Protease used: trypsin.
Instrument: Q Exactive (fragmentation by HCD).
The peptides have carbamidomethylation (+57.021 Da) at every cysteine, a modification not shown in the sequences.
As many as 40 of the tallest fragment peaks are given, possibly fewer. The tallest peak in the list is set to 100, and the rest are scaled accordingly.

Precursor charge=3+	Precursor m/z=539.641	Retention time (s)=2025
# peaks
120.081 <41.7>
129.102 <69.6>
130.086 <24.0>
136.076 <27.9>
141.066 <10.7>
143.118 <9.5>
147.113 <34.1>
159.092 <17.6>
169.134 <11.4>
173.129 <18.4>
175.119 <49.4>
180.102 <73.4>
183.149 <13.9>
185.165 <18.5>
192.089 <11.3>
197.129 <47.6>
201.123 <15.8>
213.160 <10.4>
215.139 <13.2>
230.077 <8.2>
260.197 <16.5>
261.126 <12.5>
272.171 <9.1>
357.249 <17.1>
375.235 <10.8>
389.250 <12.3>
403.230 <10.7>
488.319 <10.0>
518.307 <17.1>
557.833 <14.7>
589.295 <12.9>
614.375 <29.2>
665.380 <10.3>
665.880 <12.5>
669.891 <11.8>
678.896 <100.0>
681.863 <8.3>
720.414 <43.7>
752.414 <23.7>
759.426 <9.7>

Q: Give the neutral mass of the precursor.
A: Using (m/z − 1.00728) × 3, the mass is 1615.901 Da.

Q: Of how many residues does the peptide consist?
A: Number of residues: 13.

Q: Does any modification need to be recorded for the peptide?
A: Yes: oxidation on M2.

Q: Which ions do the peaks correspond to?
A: 175.119 (y1) | 197.129 (b2-CH4SO) | 261.126 (b2) | 375.235 (y3) | 488.319 (y4) | 518.307 (p-CH4SO^3+) | 557.833 (y9^2+) | 614.375 (y10^2+) | 669.891 (y11-H2O^2+) | 678.896 (y11^2+) | 720.414 (y12-CH4SO^2+) | 752.414 (y12^2+)

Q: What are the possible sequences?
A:
1) LM[Oxidation]EIIRDELITVR (0.99)

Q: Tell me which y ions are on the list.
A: y1, y3, y4, y9, y10, y11 and y12.

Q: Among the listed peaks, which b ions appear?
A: b2.

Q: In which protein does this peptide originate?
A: DNA gyrase subunit A (gyrA, B6EN41), residues 503 to 515.